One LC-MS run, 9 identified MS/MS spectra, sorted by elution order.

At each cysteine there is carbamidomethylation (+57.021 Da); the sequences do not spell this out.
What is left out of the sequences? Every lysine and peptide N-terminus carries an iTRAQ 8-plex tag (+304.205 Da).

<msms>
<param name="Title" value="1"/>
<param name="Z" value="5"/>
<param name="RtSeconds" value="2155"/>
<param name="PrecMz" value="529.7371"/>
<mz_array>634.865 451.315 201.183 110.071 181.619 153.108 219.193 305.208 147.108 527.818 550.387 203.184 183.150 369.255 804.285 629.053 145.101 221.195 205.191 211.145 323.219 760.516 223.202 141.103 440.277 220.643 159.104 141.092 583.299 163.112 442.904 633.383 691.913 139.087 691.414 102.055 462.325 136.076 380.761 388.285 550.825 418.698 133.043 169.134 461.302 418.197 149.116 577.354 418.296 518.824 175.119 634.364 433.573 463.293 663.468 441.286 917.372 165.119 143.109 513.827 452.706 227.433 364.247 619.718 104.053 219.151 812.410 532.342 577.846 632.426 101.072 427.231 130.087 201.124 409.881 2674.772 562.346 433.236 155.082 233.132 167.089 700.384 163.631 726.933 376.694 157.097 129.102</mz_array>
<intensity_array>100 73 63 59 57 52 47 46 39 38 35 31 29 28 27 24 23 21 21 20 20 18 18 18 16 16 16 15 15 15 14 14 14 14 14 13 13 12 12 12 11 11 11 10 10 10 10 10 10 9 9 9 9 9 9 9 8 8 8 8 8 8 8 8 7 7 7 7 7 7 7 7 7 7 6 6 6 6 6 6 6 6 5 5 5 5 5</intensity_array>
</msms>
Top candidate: KTSEVDLAKPLVK 0.99
Formula: C92[13C]28H210N28[15N]4O32
Explained intensity: 31%
Annotated peaks:
ion	m/z
Imm-E	102.055
cleaved tag	305.208
b1++	369.255
y4++	380.761
y1	451.315
b3++	463.293
b4-H2O++	518.824
b4++	527.818
y2	550.387
b5++	577.354
b9+++	629.053
y6++	632.426
b6++	634.865
y3	663.468
b7++	691.414
b7++ isotope	691.913
b8++	726.933
y4	760.516

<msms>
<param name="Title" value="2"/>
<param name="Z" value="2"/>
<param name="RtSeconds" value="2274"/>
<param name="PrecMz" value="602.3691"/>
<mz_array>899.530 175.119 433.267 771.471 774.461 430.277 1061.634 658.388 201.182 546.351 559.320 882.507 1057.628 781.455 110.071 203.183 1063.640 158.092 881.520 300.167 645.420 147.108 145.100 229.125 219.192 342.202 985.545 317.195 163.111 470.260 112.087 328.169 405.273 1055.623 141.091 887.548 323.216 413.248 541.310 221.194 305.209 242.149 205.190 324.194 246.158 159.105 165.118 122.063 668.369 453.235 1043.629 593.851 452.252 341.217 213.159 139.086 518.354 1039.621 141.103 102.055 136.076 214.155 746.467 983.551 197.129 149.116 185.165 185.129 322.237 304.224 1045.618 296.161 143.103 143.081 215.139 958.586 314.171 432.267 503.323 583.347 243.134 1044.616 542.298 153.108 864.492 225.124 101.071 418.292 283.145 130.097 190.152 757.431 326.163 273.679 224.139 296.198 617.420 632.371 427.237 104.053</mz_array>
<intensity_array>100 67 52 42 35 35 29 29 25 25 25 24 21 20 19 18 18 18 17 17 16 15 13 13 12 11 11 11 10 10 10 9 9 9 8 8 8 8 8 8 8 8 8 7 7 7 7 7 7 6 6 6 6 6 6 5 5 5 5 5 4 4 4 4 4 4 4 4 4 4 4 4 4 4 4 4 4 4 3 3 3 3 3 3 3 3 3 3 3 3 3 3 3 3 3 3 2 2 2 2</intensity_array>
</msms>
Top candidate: QLVEIAAR 0.99
Formula: C46[13C]7H94N15[15N]O15
Explained intensity: 43%
From protein: Calcium voltage-gated channel auxiliary subunit alpha2delta 1 (CACNA2D1, A0A452FSE8)
Annotated peaks:
ion	m/z
Imm-Q	101.071
Imm-E	102.055
Imm-R-NH3	112.087
y1-NH3	158.092
y1	175.119
y2	246.158
EIA-H2O internal	296.161
y3-NH3	300.167
EIA internal	314.171
y3	317.195
LVE-H2O internal	324.194
LVE internal	342.202
a1	405.273
y4-NH3	413.248
y4	430.277
b1	433.267
a2	518.354
y5-H2O	541.310
y5-NH3	542.298
b2	546.351
y5	559.320
p-NH3++	593.851
b3	645.420
y6	658.388
a4	746.467
b4-NH3	757.431
y7	771.471
b4	774.461
b5	887.548
b6	958.586

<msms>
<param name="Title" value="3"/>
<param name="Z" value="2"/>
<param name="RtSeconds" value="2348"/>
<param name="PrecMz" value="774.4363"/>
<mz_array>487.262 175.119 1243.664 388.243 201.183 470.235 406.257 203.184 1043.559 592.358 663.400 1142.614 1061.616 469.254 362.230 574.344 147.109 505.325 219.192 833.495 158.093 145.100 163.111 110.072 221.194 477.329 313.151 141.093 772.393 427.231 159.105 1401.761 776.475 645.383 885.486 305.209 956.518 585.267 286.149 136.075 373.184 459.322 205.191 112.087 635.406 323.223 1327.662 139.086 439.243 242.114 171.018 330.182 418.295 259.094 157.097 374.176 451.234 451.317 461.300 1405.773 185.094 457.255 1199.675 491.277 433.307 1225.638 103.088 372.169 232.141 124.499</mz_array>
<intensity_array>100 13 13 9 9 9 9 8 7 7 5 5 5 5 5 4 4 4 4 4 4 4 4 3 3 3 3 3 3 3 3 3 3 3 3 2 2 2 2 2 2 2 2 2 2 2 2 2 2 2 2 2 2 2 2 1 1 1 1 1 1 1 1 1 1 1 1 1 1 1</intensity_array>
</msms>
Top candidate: TVSALGLDPSGAR 0.99
Formula: C59[13C]7H114N19[15N]O22
Explained intensity: 65%
Annotated peaks:
ion	m/z
Imm-R-NH3	112.087
y1-NH3	158.093
y1	175.119
PSG internal	242.114
y3-NH3	286.149
cleaved tag	305.209
PSGA internal	313.151
y4-NH3	373.184
b1	406.257
y5-H2O	469.254
y5-NH3	470.235
a2	477.329
y5	487.262
b2	505.325
b3-H2O	574.344
y6-NH3	585.267
b3	592.358
a4	635.406
b4-H2O	645.383
b4	663.400
y8	772.393
b5	776.475
b6	833.495
y9	885.486
y10	956.518
y11	1043.559
b8	1061.616
y12	1142.614

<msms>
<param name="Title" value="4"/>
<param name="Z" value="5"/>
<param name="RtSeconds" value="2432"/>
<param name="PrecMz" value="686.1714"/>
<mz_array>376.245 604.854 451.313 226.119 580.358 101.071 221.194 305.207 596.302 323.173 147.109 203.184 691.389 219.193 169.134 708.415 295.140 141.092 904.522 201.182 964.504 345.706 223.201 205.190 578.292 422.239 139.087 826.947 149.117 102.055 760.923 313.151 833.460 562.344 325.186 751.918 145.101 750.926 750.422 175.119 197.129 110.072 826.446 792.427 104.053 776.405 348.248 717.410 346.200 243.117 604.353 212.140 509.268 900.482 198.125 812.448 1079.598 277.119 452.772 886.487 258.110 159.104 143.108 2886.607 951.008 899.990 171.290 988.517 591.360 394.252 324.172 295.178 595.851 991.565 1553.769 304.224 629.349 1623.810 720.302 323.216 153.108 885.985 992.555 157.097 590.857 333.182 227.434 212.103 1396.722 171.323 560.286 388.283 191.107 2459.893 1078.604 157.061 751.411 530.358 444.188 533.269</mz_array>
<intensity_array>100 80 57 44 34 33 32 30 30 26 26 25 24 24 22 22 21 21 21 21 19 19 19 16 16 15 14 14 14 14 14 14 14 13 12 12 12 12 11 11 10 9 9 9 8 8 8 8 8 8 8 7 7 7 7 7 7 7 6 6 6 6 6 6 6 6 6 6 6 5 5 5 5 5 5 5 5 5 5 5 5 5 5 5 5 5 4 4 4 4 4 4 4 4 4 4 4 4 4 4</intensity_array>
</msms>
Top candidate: APSSEKPQSMFEPPQVSSPVQEK 0.99
Formula: C130[13C]21H244N37[15N]3O47S
Explained intensity: 53%
Annotated peaks:
ion	m/z
Imm-Q	101.071
Imm-E	102.055
Imm-M	104.053
PQS-H2O internal	295.140
PQS internal	313.151
PQV internal	325.186
y3-H2O++	345.706
y3-NH3++	346.200
a1	348.248
b1	376.245
PPQV internal	422.239
PQSM internal	444.188
y1	451.313
y5++	452.772
PPQVS internal	509.268
y2-H2O	562.344
y2	580.358
b6-H2O++	595.851
PPQVSS internal	596.302
b6++	604.854
b4-H2O	629.349
y3-NH3	691.389
y3	708.415
b8++	717.410
PQSMFE internal	720.302
y11++	750.422
y11++ isotope	750.926
b9-H2O++	751.918
b9++	760.923
b5	776.405
b10++	826.446
b10++ isotope	826.947
PSSEK internal	833.460
b11++	899.990
y5	904.522
b12++	964.504
y15-H2O++	988.517
y6	991.565
y7	1078.604

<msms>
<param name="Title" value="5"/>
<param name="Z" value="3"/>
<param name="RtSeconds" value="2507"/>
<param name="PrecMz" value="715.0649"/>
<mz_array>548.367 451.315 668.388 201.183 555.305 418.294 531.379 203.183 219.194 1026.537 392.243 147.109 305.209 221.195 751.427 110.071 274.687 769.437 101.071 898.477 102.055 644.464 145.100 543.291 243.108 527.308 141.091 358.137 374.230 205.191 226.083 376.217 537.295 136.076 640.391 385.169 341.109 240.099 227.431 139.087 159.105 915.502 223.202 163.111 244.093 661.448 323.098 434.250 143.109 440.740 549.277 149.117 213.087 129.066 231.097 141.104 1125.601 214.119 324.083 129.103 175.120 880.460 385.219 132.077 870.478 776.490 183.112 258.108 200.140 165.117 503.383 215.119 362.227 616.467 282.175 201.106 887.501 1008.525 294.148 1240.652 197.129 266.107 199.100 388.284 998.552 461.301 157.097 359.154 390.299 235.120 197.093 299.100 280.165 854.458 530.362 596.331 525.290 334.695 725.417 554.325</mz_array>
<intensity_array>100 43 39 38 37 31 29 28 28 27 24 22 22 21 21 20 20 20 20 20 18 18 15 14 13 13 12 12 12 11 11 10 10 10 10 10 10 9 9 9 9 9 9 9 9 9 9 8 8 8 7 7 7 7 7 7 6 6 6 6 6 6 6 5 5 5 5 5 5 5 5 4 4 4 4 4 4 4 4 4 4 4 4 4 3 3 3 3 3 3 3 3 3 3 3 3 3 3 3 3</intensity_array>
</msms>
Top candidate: SYLTEQVNQDLPK 0.99
Formula: C81[13C]14H155N23[15N]2O30
Explained intensity: 42%
Annotated peaks:
ion	m/z
Imm-Q	101.071
Imm-E	102.055
Imm-Y	136.076
y2++	274.687
cleaved tag	305.209
TEQ internal	359.154
b1	392.243
y1	451.315
a2	527.308
b2-H2O	537.295
y2	548.367
b2	555.305
a3	640.391
y3	661.448
b3	668.388
b4-H2O	751.427
b4	769.437
a5	870.478
b5-H2O	880.460
y5-NH3	887.501
b5	898.477
b6-H2O	1008.525
b6	1026.537
b7	1125.601

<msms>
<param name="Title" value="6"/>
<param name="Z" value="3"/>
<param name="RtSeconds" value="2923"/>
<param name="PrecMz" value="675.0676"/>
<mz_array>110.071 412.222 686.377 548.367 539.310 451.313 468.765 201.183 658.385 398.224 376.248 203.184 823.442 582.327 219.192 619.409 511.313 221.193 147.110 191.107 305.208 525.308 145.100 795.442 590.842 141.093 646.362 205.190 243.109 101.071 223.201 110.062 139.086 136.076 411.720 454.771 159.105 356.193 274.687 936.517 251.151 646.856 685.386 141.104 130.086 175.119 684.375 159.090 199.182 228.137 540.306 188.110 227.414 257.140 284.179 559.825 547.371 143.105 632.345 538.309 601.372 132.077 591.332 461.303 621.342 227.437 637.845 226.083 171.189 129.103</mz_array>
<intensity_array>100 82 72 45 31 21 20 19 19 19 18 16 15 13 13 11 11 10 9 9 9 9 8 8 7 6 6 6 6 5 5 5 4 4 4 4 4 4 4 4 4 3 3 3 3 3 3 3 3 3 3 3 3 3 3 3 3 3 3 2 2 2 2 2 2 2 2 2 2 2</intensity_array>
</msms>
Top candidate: AYFHLLNQIAPK 0.99
Formula: C82[13C]14H151N23[15N]2O22
Explained intensity: 69%
From protein: Plastin-3 (PLS3, A0A452F6N4)
Annotated peaks:
ion	m/z
Imm-Q	101.071
Imm-H	110.071
Imm-Y	136.076
NQ internal	243.109
HL internal	251.151
y2++	274.687
LNQ internal	356.193
b1	376.248
b4++	412.222
y1	451.313
b5++	468.765
a2	511.313
b6++	525.308
b2	539.310
y2	548.367
b7++	582.327
y3	619.409
b8-NH3++	637.845
b8++	646.362
a3	658.385
b3	686.377
a4	795.442
b4	823.442
b5	936.517

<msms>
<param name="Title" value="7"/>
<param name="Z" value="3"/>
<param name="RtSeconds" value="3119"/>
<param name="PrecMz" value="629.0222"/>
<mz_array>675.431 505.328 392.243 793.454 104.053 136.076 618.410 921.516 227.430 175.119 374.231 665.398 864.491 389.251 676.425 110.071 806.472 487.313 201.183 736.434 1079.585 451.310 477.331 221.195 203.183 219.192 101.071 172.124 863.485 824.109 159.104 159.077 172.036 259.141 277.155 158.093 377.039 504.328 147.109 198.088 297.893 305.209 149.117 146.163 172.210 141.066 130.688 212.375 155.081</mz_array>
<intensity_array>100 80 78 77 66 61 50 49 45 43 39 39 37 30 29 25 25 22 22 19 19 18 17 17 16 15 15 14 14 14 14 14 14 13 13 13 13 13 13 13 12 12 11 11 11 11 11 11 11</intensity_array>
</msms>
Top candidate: SIIGMGTGAGAYILTR 0.99
Formula: C76[13C]7H141N22[15N]O24S
Explained intensity: 67%
From protein: N-myc downstream regulated 1 (NDRG1, A0A452ET94)
Annotated peaks:
ion	m/z
Imm-M	104.053
Imm-Y	136.076
GT-H2O internal	141.066
y1-NH3	158.093
GT internal	159.077
y1	175.119
y2-NH3	259.141
YI internal	277.155
y3	389.251
b1	392.243
a2	477.331
b2-H2O	487.313
b2	505.328
b3	618.410
y5	665.398
b4	675.431
y6	736.434
y7	793.454
b5	806.472
b6	863.485
y8	864.491
y9	921.516
y11	1079.585

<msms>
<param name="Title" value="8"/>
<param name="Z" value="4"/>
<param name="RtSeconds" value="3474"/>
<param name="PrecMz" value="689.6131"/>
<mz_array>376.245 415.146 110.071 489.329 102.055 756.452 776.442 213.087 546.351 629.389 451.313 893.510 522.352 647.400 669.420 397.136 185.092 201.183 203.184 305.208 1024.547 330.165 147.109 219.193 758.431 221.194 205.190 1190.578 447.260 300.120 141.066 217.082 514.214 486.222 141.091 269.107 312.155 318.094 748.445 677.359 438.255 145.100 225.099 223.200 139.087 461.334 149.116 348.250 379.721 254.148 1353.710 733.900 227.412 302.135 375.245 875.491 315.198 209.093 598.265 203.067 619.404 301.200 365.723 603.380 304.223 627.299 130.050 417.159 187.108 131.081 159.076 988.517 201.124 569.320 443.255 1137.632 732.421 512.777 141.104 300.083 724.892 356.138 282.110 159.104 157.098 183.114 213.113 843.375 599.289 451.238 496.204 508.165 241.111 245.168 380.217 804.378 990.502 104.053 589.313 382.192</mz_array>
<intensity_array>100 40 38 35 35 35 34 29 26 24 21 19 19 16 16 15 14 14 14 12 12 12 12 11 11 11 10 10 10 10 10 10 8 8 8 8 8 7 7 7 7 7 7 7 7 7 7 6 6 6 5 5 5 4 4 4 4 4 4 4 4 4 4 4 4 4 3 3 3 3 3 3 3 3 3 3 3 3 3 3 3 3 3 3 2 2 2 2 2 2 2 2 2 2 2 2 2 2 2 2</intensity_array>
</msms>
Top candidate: AIGTEPDSDVLSEIMHSFAK 0.99
Formula: C107[13C]14H195N29[15N]2O39S
Explained intensity: 76%
Annotated peaks:
ion	m/z
Imm-E	102.055
Imm-M	104.053
Imm-H	110.071
GT-CO internal	131.081
GT-H2O internal	141.066
GT internal	159.076
LS-H2O internal	183.114
PD-CO internal	185.092
LS internal	201.124
DS internal	203.067
PD internal	213.087
SE internal	217.082
HS internal	225.099
MH-CO internal	241.111
MH internal	269.107
DSD-H2O internal	300.083
PDS internal	300.120
SDV internal	302.135
LSE-H2O internal	312.155
DSD internal	318.094
LSE internal	330.165
a1	348.250
MHS internal	356.138
b1	376.245
IMH internal	382.192
PDSD internal	415.146
DSDV internal	417.159
y5-H2O++	438.255
y5++	447.260
y1	451.313
a2	461.334
b2	489.329
y6++	512.777
PDSDV internal	514.214
y2	522.352
b3	546.351
y7++	569.320
a4	619.404
PDSDVL internal	627.299
b4-H2O	629.389
b4	647.400
y3	669.420
y9++	677.359
y10-H2O++	724.892
y10++	733.900
a5	748.445
y4	756.452
b5-H2O	758.431
b5	776.442
y5-H2O	875.491
y5	893.510
b7	988.517
y15++	990.502
y6	1024.547
y7	1137.632
b9	1190.578
y9	1353.710

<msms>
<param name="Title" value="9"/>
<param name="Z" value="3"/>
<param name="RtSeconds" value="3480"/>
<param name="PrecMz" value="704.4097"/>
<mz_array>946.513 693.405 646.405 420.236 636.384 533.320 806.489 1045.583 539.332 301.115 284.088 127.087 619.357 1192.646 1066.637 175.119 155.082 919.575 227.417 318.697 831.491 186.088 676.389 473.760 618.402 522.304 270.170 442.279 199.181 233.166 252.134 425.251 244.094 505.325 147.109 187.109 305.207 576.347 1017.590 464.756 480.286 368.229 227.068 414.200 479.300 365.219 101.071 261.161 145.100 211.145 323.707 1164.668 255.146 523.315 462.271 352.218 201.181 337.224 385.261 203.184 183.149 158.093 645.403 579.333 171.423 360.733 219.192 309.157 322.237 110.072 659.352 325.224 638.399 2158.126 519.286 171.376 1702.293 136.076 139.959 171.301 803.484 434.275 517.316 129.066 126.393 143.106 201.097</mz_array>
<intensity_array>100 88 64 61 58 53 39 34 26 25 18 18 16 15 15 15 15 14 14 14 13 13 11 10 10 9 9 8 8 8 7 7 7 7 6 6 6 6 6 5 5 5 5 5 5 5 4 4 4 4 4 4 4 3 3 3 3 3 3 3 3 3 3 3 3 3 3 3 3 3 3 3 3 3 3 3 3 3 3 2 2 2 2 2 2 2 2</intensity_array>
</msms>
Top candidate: DLLGQDVFLIGPPGPLR 0.99
Formula: C91[13C]7H159N24[15N]O26
Explained intensity: 81%
Annotated peaks:
ion	m/z
Imm-Q	101.071
GP-CO internal	127.087
GP internal	155.082
y1-NH3	158.093
y1	175.119
PL-CO internal	183.149
GQ internal	186.088
PL internal	211.145
FL-CO internal	233.166
QD internal	244.094
GPP internal	252.134
FL internal	261.161
y5++	270.170
GQD internal	301.115
GPPG internal	309.157
y6++	318.697
IGPP internal	365.219
y3-NH3	368.229
y3	385.261
LGQD internal	414.200
b1	420.236
y4-NH3	425.251
y4	442.279
PPGPL internal	462.271
a2	505.325
y5-NH3	522.304
b2	533.320
y5	539.332
a3	618.402
y6-NH3	619.357
y6	636.384
b3	646.405
y7-NH3	676.389
y7	693.405
y8	806.489
b5	831.491
y9	919.575
b6	946.513
a7	1017.590
b7	1045.583
y10	1066.637
b8	1192.646

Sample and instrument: The biological material was derived from Capra hircus. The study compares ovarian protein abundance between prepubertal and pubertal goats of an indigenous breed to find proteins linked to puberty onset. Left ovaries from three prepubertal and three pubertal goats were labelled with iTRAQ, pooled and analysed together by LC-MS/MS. Recorded for this sample: strain: Anhui white goat; material: ovary; itraq mix: prepubertal and pubertal ovaries. Cleaved with trypsin. Measured on Q Exactive HF.